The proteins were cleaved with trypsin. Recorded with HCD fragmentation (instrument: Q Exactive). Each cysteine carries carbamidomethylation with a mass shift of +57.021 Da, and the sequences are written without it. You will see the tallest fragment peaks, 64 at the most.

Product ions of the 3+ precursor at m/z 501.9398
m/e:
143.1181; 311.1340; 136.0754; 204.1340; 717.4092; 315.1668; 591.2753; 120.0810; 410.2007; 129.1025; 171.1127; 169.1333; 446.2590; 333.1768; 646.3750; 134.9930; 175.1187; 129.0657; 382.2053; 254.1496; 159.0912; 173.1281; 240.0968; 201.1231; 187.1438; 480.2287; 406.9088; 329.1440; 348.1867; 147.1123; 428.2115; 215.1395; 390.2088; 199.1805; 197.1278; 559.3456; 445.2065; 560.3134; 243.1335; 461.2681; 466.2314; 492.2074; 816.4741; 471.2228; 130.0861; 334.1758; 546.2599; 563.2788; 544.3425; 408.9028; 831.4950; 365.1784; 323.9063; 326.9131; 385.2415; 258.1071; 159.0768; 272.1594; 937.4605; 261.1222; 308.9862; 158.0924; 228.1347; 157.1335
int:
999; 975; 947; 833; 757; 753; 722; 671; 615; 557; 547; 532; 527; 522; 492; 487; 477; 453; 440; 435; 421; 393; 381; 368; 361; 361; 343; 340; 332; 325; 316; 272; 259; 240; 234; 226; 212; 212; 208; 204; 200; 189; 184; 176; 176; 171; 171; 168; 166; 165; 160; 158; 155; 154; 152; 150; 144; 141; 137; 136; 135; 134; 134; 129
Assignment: EQAVYPVASLIEGK
Confidence: 99%
Alternatives: none
Modified residues: none
Formula: C68H110N16O22
Calculated monoisotopic mass: 1502.7981 Da
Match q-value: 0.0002
Observed mass: 1502.798 Da
Residues the ladder does not order: E1-Q2
Fragment assignments:
129.10  y(1)-H2O+
130.09  y(1)-NH3+
136.08  imm(Y)
143.12  AV-CO internal
147.11  y(1)+
159.08  AS internal
169.13  PV-CO internal
171.11  AV internal
173.13  SL-CO internal
197.13  PV internal
201.12  SL internal
204.13  y(2)+
215.14  IE-CO internal
240.10  b(2)-H2O+
243.13  IE internal
254.15  ASL-H2O internal
258.11  b(2)+
261.12  YP internal
272.16  ASL internal
311.13  b(3)-H2O+
315.17  y(3)-H2O+
329.14  b(3)+
333.18  y(3)+
334.18  AVY internal
385.24  ASLI internal
410.20  b(4)-H2O+
428.21  b(4)+
446.26  y(4)+
559.35  y(5)+
563.28  a(5)+
591.28  b(5)+
646.38  y(6)+
717.41  y(7)+
816.47  y(8)+